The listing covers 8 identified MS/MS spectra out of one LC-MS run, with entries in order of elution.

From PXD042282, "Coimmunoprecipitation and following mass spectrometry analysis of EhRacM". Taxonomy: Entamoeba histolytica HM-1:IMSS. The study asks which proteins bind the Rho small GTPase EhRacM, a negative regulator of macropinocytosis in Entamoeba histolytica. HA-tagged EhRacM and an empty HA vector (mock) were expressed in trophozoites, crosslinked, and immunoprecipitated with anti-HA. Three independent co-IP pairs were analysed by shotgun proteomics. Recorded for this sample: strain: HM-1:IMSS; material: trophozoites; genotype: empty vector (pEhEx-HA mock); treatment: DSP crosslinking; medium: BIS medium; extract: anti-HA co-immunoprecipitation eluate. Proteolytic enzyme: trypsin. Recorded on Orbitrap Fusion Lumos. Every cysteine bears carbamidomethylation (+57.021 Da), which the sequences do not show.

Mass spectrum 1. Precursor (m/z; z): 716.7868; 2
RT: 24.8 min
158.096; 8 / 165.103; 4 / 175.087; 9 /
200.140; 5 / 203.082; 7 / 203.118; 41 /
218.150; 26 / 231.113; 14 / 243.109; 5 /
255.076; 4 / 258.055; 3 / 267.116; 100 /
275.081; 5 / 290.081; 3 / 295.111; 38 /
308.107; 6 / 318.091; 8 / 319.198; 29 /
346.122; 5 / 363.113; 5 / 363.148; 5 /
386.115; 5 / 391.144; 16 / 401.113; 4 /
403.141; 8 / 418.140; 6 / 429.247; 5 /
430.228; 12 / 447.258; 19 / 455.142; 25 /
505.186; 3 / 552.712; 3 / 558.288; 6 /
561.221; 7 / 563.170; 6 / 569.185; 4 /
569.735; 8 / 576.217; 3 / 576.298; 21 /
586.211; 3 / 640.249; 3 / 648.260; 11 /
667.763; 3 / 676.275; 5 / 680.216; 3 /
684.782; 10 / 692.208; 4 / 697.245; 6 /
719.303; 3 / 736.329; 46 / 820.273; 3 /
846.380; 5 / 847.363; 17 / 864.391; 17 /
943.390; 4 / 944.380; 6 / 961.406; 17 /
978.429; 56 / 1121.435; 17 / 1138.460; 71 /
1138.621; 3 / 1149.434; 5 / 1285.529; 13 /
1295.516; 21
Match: M(ox)FCNQCEQTAK
ID confidence: 99%
Error: +0.7 ppm; Species: Entamoeba histolytica
Assigned peaks: y2-H2O at 200.140; y2 at 218.150; b2-CH4SO at 231.113; NQ internal at 243.109; a2 at 267.116; CN internal at 275.081; CE internal at 290.081; b2 at 295.111; FC internal at 308.107; y3 at 319.198; b3-CH4SO at 391.144; CNQ internal at 403.141; QCE internal at 418.140; y4-H2O at 429.247; y4-NH3 at 430.228; y4 at 447.258; b3 at 455.142; b4-CH4SO at 505.186; y5-H2O at 558.288; y9-NH3 2+ at 561.221; CNQC internal at 563.170; b4 at 569.185; y9 2+ at 569.735; y5 at 576.298; b5-NH3 at 680.216; parent-CH4SO 2+ at 684.782; b5 at 697.245; y6-NH3 at 719.303; y6 at 736.329; y7-H2O at 846.380; y7-NH3 at 847.363; y7 at 864.391; y8-NH3 at 961.406; y8 at 978.429; y9-NH3 at 1121.435; y9 at 1138.460; y10 at 1285.529

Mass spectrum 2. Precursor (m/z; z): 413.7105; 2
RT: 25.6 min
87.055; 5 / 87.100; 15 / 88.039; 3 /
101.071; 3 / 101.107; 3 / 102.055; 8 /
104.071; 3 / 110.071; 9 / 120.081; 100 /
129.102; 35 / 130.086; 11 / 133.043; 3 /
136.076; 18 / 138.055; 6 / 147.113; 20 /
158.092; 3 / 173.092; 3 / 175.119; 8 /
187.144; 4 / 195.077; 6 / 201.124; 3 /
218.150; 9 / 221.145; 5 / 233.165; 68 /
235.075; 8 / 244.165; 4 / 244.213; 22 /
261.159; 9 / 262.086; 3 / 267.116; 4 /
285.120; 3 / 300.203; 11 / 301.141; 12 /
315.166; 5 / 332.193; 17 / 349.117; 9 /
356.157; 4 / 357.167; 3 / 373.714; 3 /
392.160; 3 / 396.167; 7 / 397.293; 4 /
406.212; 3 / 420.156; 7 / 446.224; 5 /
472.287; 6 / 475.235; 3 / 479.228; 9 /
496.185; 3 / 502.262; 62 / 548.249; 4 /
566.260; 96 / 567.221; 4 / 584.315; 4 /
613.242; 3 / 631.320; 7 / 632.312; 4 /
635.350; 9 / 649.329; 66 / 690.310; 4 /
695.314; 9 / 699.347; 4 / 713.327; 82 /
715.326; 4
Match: IFSM(ox)NAK
ID confidence: 99%
Error: +1.2 ppm; Species: Entamoeba histolytica
Assigned peaks: immonium N at 87.055; immonium K at 101.107; immonium F at 120.081; y1-H2O at 129.102; y1-NH3 at 130.086; y1 at 147.113; y2-NH3 at 201.124; y2 at 218.150; a2 at 233.165; SM(ox) internal at 235.075; b2 at 261.159; M(ox)N internal at 262.086; y3-NH3 at 315.166; y3 at 332.193; SM(ox)N internal at 349.117; y6 2+ at 357.167; SM(ox)NA internal at 420.156; y4 at 479.228; FSM(ox)N internal at 496.185; y5-CH4SO at 502.262; y5-H2O at 548.249; y5 at 566.260; y6-CH4SO at 649.329; y6-H2O at 695.314; y6 at 713.327

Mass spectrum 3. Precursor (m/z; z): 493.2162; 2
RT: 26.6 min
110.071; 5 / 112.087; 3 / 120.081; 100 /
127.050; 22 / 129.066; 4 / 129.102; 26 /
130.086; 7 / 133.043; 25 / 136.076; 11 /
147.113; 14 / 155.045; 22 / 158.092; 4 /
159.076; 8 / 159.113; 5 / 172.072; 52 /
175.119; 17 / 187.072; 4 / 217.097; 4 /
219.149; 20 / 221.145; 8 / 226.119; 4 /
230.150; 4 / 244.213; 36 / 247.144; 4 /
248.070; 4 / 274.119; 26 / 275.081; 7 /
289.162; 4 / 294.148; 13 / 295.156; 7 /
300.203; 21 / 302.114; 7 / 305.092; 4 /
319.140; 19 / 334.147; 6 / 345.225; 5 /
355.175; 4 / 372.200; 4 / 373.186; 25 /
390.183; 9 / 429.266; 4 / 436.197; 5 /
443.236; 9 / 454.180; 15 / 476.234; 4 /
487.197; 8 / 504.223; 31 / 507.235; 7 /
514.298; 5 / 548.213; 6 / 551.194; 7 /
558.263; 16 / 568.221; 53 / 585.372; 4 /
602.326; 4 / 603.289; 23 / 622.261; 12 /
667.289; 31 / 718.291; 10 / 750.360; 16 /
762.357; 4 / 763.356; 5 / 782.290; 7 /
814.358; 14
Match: GNFVNCM(ox)K
ID confidence: 99%
Error: +2.2 ppm; Species: Entamoeba histolytica
Assigned peaks: immonium F at 120.081; y1-H2O at 129.102; y1-NH3 at 130.086; immonium C(cam) at 133.043; y1 at 147.113; b2-NH3 at 155.045; b2 at 172.072; FV-CO internal at 219.149; y2-CH4SO at 230.150; FV internal at 247.144; NC internal at 275.081; y2 at 294.148; b3-NH3 at 302.114; b3 at 319.140; y5 2+ at 334.147; y3-CH4SO at 390.183; y3 at 454.180; y4-CH4SO at 504.223; y4-NH3 at 551.194; y4 at 568.221; y5-CH4SO at 603.289; y5 at 667.289; y6-CH4SO at 750.360; y6 at 814.358

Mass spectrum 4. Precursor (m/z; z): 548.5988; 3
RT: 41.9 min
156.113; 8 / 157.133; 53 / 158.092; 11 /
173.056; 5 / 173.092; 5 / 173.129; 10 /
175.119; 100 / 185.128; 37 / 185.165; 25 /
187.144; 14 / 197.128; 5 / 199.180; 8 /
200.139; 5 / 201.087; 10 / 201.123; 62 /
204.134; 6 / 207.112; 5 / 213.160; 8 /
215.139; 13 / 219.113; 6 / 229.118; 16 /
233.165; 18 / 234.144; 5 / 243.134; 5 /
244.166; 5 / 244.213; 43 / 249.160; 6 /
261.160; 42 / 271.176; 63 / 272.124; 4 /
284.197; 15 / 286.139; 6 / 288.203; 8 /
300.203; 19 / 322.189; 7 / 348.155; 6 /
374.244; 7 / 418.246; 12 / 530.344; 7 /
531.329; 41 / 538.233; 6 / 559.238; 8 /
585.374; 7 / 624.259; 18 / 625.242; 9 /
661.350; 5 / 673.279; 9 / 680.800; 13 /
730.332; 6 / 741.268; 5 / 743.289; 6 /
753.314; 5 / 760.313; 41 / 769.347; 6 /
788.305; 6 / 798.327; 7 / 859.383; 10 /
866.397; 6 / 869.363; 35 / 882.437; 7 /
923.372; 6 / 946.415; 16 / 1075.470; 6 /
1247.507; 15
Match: AIVLGDESVSNSCHR
ID confidence: 99%
Error: +0.8 ppm; Species: Entamoeba histolytica
Assigned peaks: a2 at 157.133; y1-NH3 at 158.092; y1 at 175.119; b2 at 185.128; b3 at 284.197; LGD internal at 286.139; y9 2+ at 538.233; y4 at 559.238; y11 2+ at 624.259; y5 at 673.279; y12 2+ at 680.800; y13 2+ at 730.332; y6-NH3 at 743.289; y6 at 760.313; y7 at 859.383; y8 at 946.415; y11 at 1247.507

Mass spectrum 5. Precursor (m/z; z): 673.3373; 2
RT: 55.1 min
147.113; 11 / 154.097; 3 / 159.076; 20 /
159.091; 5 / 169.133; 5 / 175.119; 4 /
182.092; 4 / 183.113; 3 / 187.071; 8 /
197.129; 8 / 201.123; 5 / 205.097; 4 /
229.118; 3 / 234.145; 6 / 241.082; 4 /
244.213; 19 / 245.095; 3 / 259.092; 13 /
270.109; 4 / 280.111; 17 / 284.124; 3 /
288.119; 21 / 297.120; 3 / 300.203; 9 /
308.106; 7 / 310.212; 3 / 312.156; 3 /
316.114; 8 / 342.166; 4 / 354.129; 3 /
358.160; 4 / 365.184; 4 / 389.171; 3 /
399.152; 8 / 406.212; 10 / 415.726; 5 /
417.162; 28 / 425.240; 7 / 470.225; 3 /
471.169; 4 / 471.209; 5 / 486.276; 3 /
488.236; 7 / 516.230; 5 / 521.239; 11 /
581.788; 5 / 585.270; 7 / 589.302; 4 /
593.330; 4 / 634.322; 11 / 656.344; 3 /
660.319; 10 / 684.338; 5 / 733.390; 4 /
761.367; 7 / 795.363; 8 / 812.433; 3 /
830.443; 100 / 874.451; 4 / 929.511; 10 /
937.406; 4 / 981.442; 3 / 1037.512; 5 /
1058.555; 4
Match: TGEEVPVIDCVK
ID confidence: 99%
Error: +0.4 ppm; Species: Entamoeba histolytica
Assigned peaks: y1 at 147.113; b2 at 159.076; VP-CO internal at 169.133; GE internal at 187.071; VP internal at 197.129; EV-CO internal at 201.123; EV internal at 229.118; EE-H2O internal at 241.082; EE internal at 259.092; b3-H2O at 270.109; b3 at 288.119; PVI internal at 310.212; GEE internal at 316.114; EEV internal at 358.160; b4-H2O at 399.152; y3 at 406.212; y7 2+ at 415.726; b4 at 417.162; EVPV internal at 425.240; a5 at 488.236; b5 at 516.230; y4 at 521.239; PVIDC internal at 585.270; y5 at 634.322; PVIDCV internal at 684.338; y6 at 733.390; y7-H2O at 812.433; y7 at 830.443; y8 at 929.511; y9 at 1058.555
Probable second peptide in the scan: CFYLTPEESAK, charge 2, m/z 672.81; its peaks: b2 at 308.106; b3 at 471.169; y6 at 660.319; y7 at 761.367; y8 at 874.451; y9 at 1037.512

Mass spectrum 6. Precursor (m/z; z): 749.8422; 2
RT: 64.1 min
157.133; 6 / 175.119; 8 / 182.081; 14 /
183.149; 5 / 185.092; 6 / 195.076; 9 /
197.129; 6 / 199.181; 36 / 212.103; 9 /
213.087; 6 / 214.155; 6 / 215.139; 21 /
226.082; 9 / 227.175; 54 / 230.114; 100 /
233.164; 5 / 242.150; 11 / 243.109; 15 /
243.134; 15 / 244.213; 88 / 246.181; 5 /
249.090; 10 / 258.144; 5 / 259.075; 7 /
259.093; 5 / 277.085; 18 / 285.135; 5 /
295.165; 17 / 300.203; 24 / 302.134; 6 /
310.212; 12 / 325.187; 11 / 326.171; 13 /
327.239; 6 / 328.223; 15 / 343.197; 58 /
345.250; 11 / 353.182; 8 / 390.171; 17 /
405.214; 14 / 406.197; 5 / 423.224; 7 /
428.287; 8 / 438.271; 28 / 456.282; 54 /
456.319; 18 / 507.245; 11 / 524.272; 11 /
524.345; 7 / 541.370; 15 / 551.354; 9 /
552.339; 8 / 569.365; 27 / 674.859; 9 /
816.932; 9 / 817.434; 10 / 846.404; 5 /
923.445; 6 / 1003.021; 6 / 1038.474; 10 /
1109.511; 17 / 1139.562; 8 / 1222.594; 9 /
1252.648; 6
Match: M(ox)ELADCCFPLVK
ID confidence: 90%
Error: +2.2 ppm
Assigned peaks: b2-CH4SO at 213.087; y2 at 246.181; a2 at 249.090; b2-H2O at 259.075; b2 at 277.085; b3-CH4SO at 326.171; b3 at 390.171; y4 at 456.319; y7 at 923.445; y8 at 1038.474; y9 at 1109.511; y10 at 1222.594

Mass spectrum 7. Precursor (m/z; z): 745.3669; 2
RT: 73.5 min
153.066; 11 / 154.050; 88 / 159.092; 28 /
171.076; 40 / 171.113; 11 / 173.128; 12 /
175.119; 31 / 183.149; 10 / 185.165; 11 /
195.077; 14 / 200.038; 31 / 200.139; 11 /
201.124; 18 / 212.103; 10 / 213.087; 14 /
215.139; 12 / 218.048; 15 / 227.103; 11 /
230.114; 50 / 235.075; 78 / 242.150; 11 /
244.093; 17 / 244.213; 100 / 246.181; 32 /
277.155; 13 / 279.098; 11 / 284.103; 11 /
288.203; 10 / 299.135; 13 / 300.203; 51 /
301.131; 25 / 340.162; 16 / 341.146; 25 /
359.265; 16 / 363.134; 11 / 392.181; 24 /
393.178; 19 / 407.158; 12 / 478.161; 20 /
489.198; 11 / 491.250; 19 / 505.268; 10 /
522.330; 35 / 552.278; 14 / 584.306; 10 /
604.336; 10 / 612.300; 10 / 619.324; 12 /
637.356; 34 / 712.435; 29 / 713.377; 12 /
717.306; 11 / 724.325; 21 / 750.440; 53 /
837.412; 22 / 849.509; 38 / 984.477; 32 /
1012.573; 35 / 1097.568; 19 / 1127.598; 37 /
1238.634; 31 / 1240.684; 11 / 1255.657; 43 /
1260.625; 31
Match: SM(ox)QDYVLDYLVK
ID confidence: 99%
Error: +1.5 ppm; Species: Entamoeba histolytica
Assigned peaks: b2-CH4SO at 171.076; b2 at 235.075; y2 at 246.181; b3-CH4SO at 299.135; y3 at 359.265; b3 at 363.134; LDY internal at 392.181; QDY internal at 407.158; b4 at 478.161; DYVL internal at 491.250; LDYL internal at 505.268; y4 at 522.330; y10-H2O 2+ at 619.324; y5 at 637.356; y6 at 750.440; y7 at 849.509; y8 at 1012.573; y9 at 1127.598; y10-NH3 at 1238.634; y10 at 1255.657

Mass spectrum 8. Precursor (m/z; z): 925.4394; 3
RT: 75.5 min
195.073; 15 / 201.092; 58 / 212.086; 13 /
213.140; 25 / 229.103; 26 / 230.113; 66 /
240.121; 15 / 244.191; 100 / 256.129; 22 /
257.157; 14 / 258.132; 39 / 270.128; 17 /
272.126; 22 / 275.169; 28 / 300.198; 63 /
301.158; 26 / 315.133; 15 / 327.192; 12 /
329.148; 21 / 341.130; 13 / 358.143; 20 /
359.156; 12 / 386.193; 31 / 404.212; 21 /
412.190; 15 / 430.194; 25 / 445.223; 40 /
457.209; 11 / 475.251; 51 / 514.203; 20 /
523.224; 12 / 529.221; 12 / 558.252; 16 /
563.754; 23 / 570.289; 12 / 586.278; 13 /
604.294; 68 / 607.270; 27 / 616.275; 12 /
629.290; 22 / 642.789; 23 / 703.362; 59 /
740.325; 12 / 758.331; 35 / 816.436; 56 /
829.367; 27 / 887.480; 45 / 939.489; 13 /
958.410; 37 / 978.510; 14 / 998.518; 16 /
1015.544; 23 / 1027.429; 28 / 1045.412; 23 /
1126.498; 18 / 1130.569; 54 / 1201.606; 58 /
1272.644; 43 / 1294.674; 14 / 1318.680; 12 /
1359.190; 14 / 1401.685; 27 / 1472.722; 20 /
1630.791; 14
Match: TQAEQAEAESVSAAEAADQALVEAEQK
ID confidence: 99%
Error: +2.7 ppm; Species: Entamoeba histolytica
Assigned peaks: b2 at 230.113; AEA internal at 272.126; y2 at 275.169; QAE internal at 329.148; SAAE internal at 359.156; y3 at 404.212; b4 at 430.194; y4 at 475.251; b5 at 558.252; y5-H2O at 586.278; y5 at 604.294; b6 at 629.290; y6 at 703.362; b7-H2O at 740.325; b7 at 758.331; b8 at 829.367; y8 at 887.480; b9 at 958.410; y9-NH3 at 998.518; y9 at 1015.544; b10-H2O at 1027.429; b11-H2O at 1126.498; y10 at 1130.569; y11 at 1201.606; y12 at 1272.644; y13 at 1401.685; y14 at 1472.722; y16 at 1630.791